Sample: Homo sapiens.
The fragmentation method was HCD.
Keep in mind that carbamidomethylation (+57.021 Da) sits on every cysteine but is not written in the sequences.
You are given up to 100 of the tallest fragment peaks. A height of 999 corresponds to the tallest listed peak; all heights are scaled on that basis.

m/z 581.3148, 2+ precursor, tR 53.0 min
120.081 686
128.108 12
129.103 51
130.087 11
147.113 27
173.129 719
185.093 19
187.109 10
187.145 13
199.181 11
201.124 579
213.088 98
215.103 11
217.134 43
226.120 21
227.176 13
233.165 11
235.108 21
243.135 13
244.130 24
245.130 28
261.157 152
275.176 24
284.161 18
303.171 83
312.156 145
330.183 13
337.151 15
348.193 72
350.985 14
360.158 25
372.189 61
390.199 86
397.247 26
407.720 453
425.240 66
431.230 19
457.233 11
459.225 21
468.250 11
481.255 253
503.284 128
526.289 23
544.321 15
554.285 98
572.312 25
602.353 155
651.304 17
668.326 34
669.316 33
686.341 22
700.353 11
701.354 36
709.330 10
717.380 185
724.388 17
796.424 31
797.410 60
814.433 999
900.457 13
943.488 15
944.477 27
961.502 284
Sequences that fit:
1) SLFPDVLENK | very high
PTMs: none
Calculated mass: 1160.6077 Da
Precursor mass error: +6.3 ppm
Taxon: Homo sapiens
Stretches of unproven order: S1-L2
Peak assignments: 147.113 -> y_1, 261.157 -> y_2, 390.199 -> y_3, 503.284 -> y_4, 602.353 -> y_5, 717.380 -> y_6, 814.433 -> y_7, 407.720 -> y_7^2+, 961.502 -> y_8, 481.255 -> y_8^2+, 201.124 -> b_2, 348.193 -> b_3, 129.103 -> y_1-H2O, 130.087 -> y_1-NH3, 244.130 -> y_2-NH3, 372.189 -> y_3-H2O, 700.353 -> y_6-NH3, 796.424 -> y_7-H2O, 797.410 -> y_7-NH3, 943.488 -> y_8-H2O, 944.477 -> y_8-NH3, 330.183 -> b_3-H2O, 173.129 -> a_2, 572.312 -> prec-H2O^2+, 185.093 -> int PD-CO, 187.109 -> int DV-CO, 213.088 -> int PD, 215.103 -> int DV, 217.134 -> int FP-CO, 243.135 -> int LE, 245.130 -> int FP, 312.156 -> int PDV, 360.158 -> int FPD, 425.240 -> int PDVL, 457.233 -> int DVLE, 459.225 -> int FPDV, 554.285 -> int PDVLE, 668.326 -> int PDVLEN, 120.081 -> Imm-F